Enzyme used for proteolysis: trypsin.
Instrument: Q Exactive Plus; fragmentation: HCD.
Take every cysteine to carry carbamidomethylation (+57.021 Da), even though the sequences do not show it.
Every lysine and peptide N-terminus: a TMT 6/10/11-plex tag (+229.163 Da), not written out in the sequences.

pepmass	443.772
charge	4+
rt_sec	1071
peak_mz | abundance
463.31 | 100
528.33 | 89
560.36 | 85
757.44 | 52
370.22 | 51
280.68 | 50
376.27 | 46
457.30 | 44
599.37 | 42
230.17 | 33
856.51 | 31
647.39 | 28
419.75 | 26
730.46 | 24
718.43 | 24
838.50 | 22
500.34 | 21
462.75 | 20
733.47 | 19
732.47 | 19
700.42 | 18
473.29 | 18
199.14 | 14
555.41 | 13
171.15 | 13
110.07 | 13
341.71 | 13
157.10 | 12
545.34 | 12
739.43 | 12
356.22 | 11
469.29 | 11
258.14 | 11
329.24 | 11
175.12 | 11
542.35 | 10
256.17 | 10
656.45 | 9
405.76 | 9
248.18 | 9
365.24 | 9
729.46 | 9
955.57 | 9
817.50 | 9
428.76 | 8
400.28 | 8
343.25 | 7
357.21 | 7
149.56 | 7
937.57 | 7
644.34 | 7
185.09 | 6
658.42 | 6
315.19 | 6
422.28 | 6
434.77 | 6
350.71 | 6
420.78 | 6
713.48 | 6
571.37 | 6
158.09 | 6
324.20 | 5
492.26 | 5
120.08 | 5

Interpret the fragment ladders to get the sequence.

Precursor record: m/z 443.772 | charge 4+ | neutral mass 1771.059 Da.

With water plus a proton (19.018) as the starting point, the y ladder from the C-terminus reads:
y1 376.27: +357.25 = K(+229.16)
y2 463.31: +87.04 = S
y3 560.36: +97.05 = P
y4 647.39: +87.03 = S
y5 718.43: +71.04 = A
y6 817.50: +99.07 = V
MH+ minus the last y ion: 954.57 = an unresolved gap

b fragments, read from the N-terminus, starting with one proton (1.007):
b1 329.24: +328.23 = V with the terminal +229.16
b2 400.28: +71.04 = A
b3 457.30: +57.02 = G
b4 528.33: +71.03 = A
b5 599.37: +71.04 = A
b6 700.42: +101.05 = T
b7 757.44: +57.02 = G
b8 856.51: +99.07 = V
b9 955.57: +99.06 = V

The peptide that matches is VAGAATGVVVASPSK, with a calculated mass of 1771.061 Da.

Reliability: 99%
Peak assignments:
m/z 376.27: y1 +K
m/z 463.31: y2 +S
m/z 560.36: y3 +P
m/z 280.68: y3^2+
m/z 647.39: y4 +S
m/z 324.20: y4^2+
m/z 718.43: y5 +A
m/z 817.50: y6 +V
m/z 329.24: b1 +V
m/z 400.28: b2 +A
m/z 457.30: b3 +G
m/z 528.33: b4 +A
m/z 599.37: b5 +A
m/z 700.42: b6 +T
m/z 757.44: b7 +G
m/z 856.51: b8 +V
m/z 955.57: b9 +V
m/z 542.35: y3-H2O
m/z 315.19: y4-H2O^2+
m/z 350.71: y5-H2O^2+
m/z 739.43: b7-H2O
m/z 838.50: b8-H2O
m/z 937.57: b9-H2O
m/z 500.34: a4
m/z 571.37: a5
m/z 157.10: internal GV
m/z 171.15: internal VV-CO
m/z 185.09: internal SP
m/z 199.14: internal VV
m/z 256.17: internal GVV
m/z 258.14: internal TGV
m/z 357.21: internal TGVV
m/z 230.17: cleaved tag